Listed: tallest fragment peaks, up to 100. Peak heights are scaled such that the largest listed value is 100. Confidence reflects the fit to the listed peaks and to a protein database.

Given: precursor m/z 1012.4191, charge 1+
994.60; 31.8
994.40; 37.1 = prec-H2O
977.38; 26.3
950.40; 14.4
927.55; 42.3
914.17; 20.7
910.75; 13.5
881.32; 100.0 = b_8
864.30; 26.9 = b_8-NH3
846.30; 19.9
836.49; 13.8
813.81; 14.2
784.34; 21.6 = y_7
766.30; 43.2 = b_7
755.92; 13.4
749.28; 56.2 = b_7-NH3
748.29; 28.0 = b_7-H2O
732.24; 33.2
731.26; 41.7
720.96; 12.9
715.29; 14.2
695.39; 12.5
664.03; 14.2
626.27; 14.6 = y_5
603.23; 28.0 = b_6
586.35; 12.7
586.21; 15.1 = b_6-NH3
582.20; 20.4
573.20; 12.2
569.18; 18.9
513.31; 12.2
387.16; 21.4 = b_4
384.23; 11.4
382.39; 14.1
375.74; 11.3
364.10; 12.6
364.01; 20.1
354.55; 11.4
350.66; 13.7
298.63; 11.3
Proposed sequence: NNASTDYDL (confidence 98%)
PTMs: none
Elemental formula: C41H61N11O19
Monoisotopic mass: 1011.4145 Da
Error: -2.7 ppm
Protein: Large ribosomal subunit protein uL3 (RPL3, P39023)
Species: Homo sapiens
Neutral mass: 1011.412 Da
Order not shown by the fragments: A3-S4, T5-D6

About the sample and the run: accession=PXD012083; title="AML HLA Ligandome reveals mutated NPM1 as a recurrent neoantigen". The sample was prepared from Homo sapiens. Sample conditions: material: peripheral blood mononuclear cells; clinical group: acute myeloid leukemia; extract: HLA-bound peptides (immunoprecipitation). The peptides were measured without protease digestion. Fragmentation type: CID.